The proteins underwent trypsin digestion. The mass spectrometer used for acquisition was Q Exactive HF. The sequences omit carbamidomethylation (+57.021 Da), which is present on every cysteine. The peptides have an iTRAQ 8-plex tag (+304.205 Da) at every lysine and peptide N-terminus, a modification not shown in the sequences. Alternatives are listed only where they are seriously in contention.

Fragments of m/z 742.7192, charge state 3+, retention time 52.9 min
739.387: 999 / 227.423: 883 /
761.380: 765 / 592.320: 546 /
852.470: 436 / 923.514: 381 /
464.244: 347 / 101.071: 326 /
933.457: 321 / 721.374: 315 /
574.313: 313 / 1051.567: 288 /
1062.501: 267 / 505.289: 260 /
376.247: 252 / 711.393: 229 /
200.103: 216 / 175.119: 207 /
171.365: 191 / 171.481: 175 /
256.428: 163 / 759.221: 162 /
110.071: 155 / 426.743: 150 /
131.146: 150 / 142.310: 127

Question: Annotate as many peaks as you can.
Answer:
175.119 y1
464.244 y4
761.380 y7
933.457 y9
1062.501 y10
376.247 b1
505.289 b2
592.320 b3
739.387 b4
852.470 b5
923.514 b6
1051.567 b7
574.313 b3-H2O
721.374 b4-H2O
711.393 a4
200.103 int. AQ
101.071 immonium Q

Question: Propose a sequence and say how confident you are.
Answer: AESFIAQIEATPAETSTR
Posterior probability: 0.99

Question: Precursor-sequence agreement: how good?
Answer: m/z calculated: 742.7234. Resulting error: -5.6 ppm.

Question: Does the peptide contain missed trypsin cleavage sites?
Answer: Count: 0.